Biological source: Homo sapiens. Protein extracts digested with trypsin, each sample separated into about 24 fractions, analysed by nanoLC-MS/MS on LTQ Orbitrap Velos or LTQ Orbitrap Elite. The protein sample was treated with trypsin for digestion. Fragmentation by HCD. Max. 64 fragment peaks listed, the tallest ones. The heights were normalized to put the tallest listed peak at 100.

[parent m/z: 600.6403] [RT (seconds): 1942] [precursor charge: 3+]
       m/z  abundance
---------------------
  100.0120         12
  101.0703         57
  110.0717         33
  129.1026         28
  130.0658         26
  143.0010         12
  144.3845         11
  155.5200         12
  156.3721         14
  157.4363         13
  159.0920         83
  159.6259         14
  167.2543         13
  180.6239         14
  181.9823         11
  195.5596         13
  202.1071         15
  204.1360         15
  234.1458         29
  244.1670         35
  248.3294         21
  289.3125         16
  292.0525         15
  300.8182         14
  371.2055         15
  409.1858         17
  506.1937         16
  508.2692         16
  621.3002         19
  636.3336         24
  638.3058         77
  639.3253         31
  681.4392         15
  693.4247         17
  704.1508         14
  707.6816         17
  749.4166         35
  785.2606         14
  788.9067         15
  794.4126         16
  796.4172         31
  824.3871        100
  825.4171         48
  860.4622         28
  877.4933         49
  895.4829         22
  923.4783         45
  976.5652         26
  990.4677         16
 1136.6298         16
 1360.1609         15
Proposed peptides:
1) RFGYGGWVQLQHHSK, probability 0.99
Modified residues: none
Elemental formula: C83H118N26O20
Calculated monoisotopic mass: 1798.9016 Da
Protein match: 2-amino-3-carboxymuconate-6-semialdehyde decarboxylase (ACMSD, Q8TDX5)
Neutral mass: 1798.899 Da
Residues whose order the peaks leave open: R1-G6, V8-Q9, S14-K15
Fragment matches: 101.0703 imm(Q) | 110.0717 imm(H) | 129.1026 y1-H2O | 159.0920 imm(W) | 234.1458 y2 | 371.2055 y3 | 508.2692 y4 | 636.3336 y5 | 638.3058 b6 | 749.4166 y6 | 824.3871 b7